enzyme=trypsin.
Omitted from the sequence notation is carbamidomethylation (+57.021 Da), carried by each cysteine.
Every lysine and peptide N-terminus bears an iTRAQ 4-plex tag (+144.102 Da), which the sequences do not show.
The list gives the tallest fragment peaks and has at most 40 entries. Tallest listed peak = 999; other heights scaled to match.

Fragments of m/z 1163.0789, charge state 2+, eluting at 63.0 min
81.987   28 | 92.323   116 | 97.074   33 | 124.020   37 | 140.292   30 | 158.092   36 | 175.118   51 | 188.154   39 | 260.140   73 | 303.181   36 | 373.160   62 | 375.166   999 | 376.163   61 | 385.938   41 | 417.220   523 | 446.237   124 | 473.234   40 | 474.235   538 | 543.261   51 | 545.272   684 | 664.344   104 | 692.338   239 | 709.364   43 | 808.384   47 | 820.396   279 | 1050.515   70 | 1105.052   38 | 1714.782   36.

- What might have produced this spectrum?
  DDVAFQIINDELYLDGNAR [confident]

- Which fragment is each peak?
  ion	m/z
y1 +R	175.118
y4 +GNA	417.220
y7 +YLD	808.384
y9 +EL	1050.515
b1 +D	260.140
b2 +D	375.166
b3 +V	474.235
b4 +A	545.272
b5 +F	692.338
b6 +Q	820.396
y1-NH3	158.092
a3	446.237
a5	664.344

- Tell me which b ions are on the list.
  b1, b2, b3, b4, b5 and b6.

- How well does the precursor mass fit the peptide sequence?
  +1.1 ppm, based on a calculated m/z of 1163.0776.